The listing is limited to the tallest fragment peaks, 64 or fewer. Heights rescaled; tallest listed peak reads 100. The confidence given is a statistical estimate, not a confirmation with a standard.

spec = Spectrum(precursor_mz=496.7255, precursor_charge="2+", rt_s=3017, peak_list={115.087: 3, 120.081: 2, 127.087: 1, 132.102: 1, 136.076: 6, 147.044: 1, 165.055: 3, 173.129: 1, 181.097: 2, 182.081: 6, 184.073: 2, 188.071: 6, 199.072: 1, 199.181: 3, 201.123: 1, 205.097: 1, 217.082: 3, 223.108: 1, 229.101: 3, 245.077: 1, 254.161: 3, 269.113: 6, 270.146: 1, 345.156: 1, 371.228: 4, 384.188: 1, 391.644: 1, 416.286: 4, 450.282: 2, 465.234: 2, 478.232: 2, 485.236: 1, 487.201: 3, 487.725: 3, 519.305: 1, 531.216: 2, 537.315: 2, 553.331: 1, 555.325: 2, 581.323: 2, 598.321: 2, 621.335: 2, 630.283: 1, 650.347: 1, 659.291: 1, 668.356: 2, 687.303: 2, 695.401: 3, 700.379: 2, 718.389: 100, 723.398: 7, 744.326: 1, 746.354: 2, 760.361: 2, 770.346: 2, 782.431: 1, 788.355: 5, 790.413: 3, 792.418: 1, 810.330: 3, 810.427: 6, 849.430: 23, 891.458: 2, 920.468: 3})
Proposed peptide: DSRGDVGTW
Certainty: fairly high, 90%
Not ruled out: none in contention
Mods: none
Molecular formula: C41H61N13O16
Bonds covered: 4 of 8
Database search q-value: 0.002
Protein match: Tubulin-specific chaperone D (TBCD, Q9BTW9)
Protein positions: 862-870
Species: Homo sapiens
Residues the ladder does not order: D1-D5
What each peak is: 205.097 -> y(1), 531.216 -> b(5), 630.283 -> b(6), 687.303 -> b(7), 788.355 -> b(8), 345.156 -> y(3)-H2O, 770.346 -> b(8)-H2O, 760.361 -> a(8), 487.725 -> precursor-H2O++
Further peaks fit a co-eluting peptide: AAMPRPVSY [z=2] - 182.081 -> y(1), 269.113 -> y(2), 465.234 -> y(4), 621.335 -> y(5), 718.389 -> y(6), 723.398 -> b(7), 810.427 -> b(8), 849.430 -> y(7), 920.468 -> y(8)

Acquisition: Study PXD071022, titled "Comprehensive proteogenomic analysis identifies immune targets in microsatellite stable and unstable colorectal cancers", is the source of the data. The biological source of the sample is Homo sapiens. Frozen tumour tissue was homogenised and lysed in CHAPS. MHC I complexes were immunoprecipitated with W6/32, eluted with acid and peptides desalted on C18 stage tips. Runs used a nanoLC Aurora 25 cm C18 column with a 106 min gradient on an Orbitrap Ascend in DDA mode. Experimental condition: material: primary tumor tissue (large intestine); clinical group: colorectal adenocarcinoma; extract: HLA class I peptides (W6/32 immunoprecipitation). Keep in mind that nobody digested this sample with a protease before measuring it. The experiment used Orbitrap Ascend as its mass spectrometer.